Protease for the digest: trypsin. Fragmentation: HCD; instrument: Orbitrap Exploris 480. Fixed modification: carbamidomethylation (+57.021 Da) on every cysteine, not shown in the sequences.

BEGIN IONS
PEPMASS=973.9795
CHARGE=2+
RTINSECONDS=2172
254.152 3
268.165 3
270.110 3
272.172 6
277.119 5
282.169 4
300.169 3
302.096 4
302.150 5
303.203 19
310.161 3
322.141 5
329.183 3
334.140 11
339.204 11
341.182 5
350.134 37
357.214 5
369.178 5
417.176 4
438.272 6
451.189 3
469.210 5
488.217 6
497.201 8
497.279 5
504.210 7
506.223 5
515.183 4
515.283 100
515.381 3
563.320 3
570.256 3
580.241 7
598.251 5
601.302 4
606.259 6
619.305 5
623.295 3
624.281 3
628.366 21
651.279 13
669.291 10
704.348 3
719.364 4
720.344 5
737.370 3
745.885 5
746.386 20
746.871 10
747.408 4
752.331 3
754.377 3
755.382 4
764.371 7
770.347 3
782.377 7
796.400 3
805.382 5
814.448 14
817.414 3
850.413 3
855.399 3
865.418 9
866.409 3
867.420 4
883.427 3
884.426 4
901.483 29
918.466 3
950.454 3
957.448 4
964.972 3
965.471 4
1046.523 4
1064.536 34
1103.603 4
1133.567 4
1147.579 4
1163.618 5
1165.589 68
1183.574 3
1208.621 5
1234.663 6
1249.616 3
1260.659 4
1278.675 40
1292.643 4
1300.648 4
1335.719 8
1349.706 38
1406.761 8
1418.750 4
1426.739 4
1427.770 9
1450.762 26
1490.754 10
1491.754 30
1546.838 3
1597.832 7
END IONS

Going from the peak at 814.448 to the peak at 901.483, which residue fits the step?
The distance between the peaks is 87.035, which fits the residue mass of serine (S), 87.032.

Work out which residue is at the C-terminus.
Lysine (K)

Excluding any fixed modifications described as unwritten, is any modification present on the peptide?
No, nothing to report.

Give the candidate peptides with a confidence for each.
YGEFTALTYSWLPDGVK (confidence 0.99)

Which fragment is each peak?
270.110 PDG internal | 277.119 EF internal | 300.169 WL internal | 303.203 y3+ | 322.141 a3+ | 334.140 GEF internal | 350.134 b3+ | 369.178 PDGV internal | 469.210 a4+ | 497.201 b4+ | 497.279 y5-H2O+ | 515.283 y5+ | 570.256 a5+ | 580.241 b5-H2O+ | 598.251 b5+ | 628.366 y6+ | 651.279 b6-H2O+ | 669.291 b6+ | 754.377 a7+ | 764.371 b7-H2O+ | 782.377 b7+ | 814.448 y7+ | 865.418 b8-H2O+ | 883.427 b8+ | 901.483 y8+ | 964.972 precursor-H2O++ | 965.471 precursor-NH3++ | 1046.523 y9-H2O+ | 1064.536 y9+ | 1147.579 y10-H2O+ | 1165.589 y10+ | 1260.659 y11-H2O+ | 1278.675 y11+ | 1349.706 y12+ | 1450.762 y13+ | 1597.832 y14+

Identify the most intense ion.
It is y5+ at m/z 515.283: the last 5 residues (PDGVK), charge 1+.

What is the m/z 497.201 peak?
That's b4+ at m/z 497.201, in other words the first 4 residues (YGEF), charge 1+.